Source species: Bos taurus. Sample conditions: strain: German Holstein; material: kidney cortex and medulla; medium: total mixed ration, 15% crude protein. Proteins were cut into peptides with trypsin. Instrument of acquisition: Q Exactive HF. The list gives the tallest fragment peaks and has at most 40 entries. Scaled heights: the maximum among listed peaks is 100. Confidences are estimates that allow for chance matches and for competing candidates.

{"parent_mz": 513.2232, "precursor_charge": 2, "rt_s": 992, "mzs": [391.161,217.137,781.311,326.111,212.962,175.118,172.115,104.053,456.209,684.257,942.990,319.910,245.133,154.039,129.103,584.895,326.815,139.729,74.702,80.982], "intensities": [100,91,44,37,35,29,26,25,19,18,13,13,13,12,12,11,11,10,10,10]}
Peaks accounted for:
y1: 175.118
y2: 326.111
y5: 684.257
y6: 781.311
y6++: 391.161
b2: 245.133
a2: 217.137
int. PDKD: 456.209
imm. M: 104.053
Peptide matches:
1) MLPDKDC(+47.98)R (90%)
Formula: C39H68N12O16S2
Error: +0.1 ppm
Matched intensity: 70%
Protein match: Cofilin-1 (CFL1, Q5E9F7)
Taxon: Bos taurus
Observed mass: 1024.432 Da